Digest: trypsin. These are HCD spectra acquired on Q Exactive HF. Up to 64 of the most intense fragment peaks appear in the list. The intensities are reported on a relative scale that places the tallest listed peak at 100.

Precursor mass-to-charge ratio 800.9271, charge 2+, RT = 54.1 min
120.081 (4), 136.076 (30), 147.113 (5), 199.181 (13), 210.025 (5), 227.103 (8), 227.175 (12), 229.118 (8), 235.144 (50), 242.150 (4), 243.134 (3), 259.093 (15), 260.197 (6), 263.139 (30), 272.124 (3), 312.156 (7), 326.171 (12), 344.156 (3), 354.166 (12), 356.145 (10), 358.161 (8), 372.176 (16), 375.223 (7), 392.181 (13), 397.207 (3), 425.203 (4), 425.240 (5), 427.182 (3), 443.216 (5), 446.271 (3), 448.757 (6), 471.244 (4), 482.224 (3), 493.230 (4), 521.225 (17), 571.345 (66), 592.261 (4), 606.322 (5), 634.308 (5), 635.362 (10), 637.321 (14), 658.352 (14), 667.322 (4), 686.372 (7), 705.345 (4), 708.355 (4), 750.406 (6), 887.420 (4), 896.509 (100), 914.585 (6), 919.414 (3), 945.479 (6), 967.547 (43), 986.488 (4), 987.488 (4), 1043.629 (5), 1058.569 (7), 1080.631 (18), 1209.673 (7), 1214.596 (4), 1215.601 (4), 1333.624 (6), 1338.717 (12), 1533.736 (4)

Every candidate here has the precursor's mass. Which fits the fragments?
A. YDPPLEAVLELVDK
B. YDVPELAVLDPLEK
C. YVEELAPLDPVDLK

Candidate C. Count of matched b and y ions: 1 for A, 1 for B and 16 for C.

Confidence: confident
Peak assignments:
y8 896.509
y5 571.345
a2 235.144
y9 967.547
b2 263.139
imm. Y 136.076
y10 1080.631
b4 521.225
internal EEL 372.176
internal EE 259.093
internal PLDPVD 637.321
b3 392.181
internal EEL-H2O 354.166
y12 1338.717
internal PLD 326.171
internal VE 229.118
internal VEE 358.161
y6 686.372
y3 375.223
y11 1209.673
internal DPV 312.156
y2 260.197
y8^2 448.757
b5 634.308
internal LDPV 425.240
internal EELA 443.216
y1 147.113
internal VEEL 471.244
b6 705.345
a4 493.230
internal APLD 397.207
internal EL 243.134
internal DPVD 427.182